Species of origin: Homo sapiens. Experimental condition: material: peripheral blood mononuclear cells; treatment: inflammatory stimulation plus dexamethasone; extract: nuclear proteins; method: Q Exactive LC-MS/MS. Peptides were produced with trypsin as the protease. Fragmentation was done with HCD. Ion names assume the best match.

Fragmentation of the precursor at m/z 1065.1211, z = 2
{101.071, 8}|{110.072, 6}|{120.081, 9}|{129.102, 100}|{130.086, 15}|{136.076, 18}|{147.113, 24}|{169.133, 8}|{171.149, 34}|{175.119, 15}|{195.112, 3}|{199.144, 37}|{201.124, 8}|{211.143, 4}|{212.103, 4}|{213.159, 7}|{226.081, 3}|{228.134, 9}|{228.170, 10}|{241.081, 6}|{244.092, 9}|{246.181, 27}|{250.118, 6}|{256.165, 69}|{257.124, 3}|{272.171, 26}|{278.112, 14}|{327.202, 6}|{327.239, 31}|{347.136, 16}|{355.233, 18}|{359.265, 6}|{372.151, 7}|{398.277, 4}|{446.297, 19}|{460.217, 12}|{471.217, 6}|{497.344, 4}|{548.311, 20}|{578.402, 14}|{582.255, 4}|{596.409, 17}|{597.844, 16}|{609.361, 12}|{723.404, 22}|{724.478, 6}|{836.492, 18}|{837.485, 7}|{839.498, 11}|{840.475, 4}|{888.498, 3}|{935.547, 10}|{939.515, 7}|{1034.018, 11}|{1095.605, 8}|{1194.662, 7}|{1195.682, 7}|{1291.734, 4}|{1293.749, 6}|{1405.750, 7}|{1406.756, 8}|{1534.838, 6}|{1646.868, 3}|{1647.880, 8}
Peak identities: 147.11: y1, 246.18: y2, 359.27: y3, 446.30: y4, 609.36: y5, 723.40: y6, 836.49: y7, 935.55: y8, 1405.75: y12, 199.14: b2, 256.17: b3, 355.23: b4, 596.41: b6, 724.48: b7, 839.50: b8, 1095.61: b10, 548.31: b10 2+, 597.84: b11 2+, 1293.75: b12, 129.10: y1-H2O, 130.09: y1-NH3, 578.40: b6-H2O, 171.15: a2, 228.17: a3, 327.24: a4, 201.12: int(SI), 213.16: int(VI), 228.13: int(QV), 244.09: int(QD), 250.12: int(NY-CO), 257.12: int(QQ), 278.11: int(NY), 327.20: int(QVV), 372.15: int(QDQ), 398.28: int(GVKL), 471.22: int(DQQV), 101.07: Imm-Q, 136.08: Imm-Y, 1406.76: y12 13C
Interpretation: VVGVKLQDQQVVINYSIVK 0.99
Modified residues: none; Theoretical neutral mass: 2128.2256 Da; Mass error: +1.0 ppm; Share of listed intensity explained: 78%; Precursor neutral mass: 2128.228 Da; Residues whose order the peaks leave open: K5-L6